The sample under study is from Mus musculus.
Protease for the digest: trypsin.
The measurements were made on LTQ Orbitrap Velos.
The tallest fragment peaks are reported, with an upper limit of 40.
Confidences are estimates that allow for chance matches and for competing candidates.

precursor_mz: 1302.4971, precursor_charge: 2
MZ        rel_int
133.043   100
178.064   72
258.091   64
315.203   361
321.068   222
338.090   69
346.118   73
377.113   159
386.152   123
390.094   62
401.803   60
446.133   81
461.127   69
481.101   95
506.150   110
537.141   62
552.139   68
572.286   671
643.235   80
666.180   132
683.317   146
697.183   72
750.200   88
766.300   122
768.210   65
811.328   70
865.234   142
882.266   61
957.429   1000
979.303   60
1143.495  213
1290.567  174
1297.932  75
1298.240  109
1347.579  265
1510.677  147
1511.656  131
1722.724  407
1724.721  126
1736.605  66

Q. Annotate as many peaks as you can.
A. 315.203 (y3 +PAK), 572.286 (y5 +PC[Carbamidomethyl]), 957.429 (y8 +PC[Carbamidomethyl]Q), 1143.495 (y10 +GE), 1290.567 (y11 +F), 1347.579 (y12 +G), 1722.724 (y15 +PDY), 377.113 (b3 +SEC[Carbamidomethyl]), 537.141 (b4 +C[Carbamidomethyl]), 697.183 (b5 +C[Carbamidomethyl]), 768.210 (b6 +A), 882.266 (b7 +N), 979.303 (b8 +P), 683.317 (y6-NH3), 750.200 (b6-H2O), 865.234 (b7-NH3), 258.091 (int PC[Carbamidomethyl]), 321.068 (int C[Carbamidomethyl]C[Carbamidomethyl]), 346.118 (int C[Carbamidomethyl]AN), 386.152 (int PC[Carbamidomethyl]Q), 481.101 (int C[Carbamidomethyl]C[Carbamidomethyl]C[Carbamidomethyl]), 506.150 (int C[Carbamidomethyl]C[Carbamidomethyl]AN), 552.139 (int C[Carbamidomethyl]C[Carbamidomethyl]C[Carbamidomethyl]A), 643.235 (int PC[Carbamidomethyl]QPC[Carbamidomethyl]), 133.043 (imm. C(cam))

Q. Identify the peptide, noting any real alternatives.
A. SEC[Carbamidomethyl]C[Carbamidomethyl]C[Carbamidomethyl]ANPDYGFGEPC[Carbamidomethyl]QPC[Carbamidomethyl]PAK
Probability: 99%
Competing matches: -

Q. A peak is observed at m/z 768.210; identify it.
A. The annotation at m/z 768.210 is b6, which stands for the first 6 residues (SECCCA), charge 1+.

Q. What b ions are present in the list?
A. b3, b4, b5, b6, b7 and b8.